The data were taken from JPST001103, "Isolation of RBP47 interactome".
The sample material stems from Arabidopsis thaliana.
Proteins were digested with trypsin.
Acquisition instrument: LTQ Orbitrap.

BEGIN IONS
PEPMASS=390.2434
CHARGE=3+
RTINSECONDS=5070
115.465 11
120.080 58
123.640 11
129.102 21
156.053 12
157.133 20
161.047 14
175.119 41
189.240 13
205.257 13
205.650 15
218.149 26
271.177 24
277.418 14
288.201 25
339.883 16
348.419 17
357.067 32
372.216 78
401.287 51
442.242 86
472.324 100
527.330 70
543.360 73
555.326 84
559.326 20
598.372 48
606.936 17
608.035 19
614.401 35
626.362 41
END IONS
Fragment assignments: 175.119 is y1, 271.177 is y2-17, 288.201 is y2, 401.287 is y3, 442.242 is b4, 472.324 is y4, 527.330 is a5, 543.360 is y5, 555.326 is b5, 614.401 is y6, 626.362 is b6
Leading candidate: RDIGLAAAILR 99%
Elemental formula: C51H93N17O14; Share of listed intensity explained: 57%; Cleavages seen: 7 of 10; Order taken from the database: R1-G4